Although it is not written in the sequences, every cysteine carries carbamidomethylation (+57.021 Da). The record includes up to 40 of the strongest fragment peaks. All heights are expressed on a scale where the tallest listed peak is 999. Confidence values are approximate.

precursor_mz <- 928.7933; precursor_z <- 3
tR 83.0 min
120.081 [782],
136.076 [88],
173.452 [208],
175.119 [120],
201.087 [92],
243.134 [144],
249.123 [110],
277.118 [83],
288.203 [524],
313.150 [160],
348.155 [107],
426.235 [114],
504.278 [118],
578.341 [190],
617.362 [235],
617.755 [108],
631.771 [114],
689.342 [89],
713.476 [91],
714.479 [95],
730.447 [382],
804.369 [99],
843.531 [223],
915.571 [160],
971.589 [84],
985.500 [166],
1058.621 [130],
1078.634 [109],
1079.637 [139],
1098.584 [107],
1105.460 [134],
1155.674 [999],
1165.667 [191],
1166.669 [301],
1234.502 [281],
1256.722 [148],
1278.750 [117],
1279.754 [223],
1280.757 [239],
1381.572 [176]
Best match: FAGHYLDEGDEFFTPSQIIITDIR
ID confidence: very strong
PTMs: none; Formula: C128H186N30O40; Explained intensity: 67%; Bond coverage: 15 of 23; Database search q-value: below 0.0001; From protein: Succinyl-diaminopimelate desuccinylase (dapE, A0AA86AK03); Protein's organism: Sulfurospirillum multivorans; Residues the ladder does not order: F1-L6, E8-D10, T21-D22
Identified fragments:
- 120.081: imm. F
- 136.076: imm. Y
- 175.119: y1
- 249.123: internal-FT
- 277.118: internal-EF
- 288.203: y2
- 313.150: internal-PSQ
- 426.235: internal-PSQI
- 504.278: y4
- 578.341: y10++
- 617.362: y5
- 617.755: b11++
- 689.342: b6
- 730.447: y6
- 804.369: b7
- 843.531: y7
- 971.589: y8
- 1058.621: y9
- 1105.460: b10
- 1155.674: y10
- 1234.502: b11
- 1256.722: y11
- 1381.572: b12

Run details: Species listed for the study: Sulfurospirillum multivorans and Sulfurospirillum cavolei NBRC 109482. Experimental condition: material: cells; extract: crude extract, short SDS gel cleanup. Digestion: trypsin. Recorded with HCD fragmentation (instrument: Orbitrap Fusion).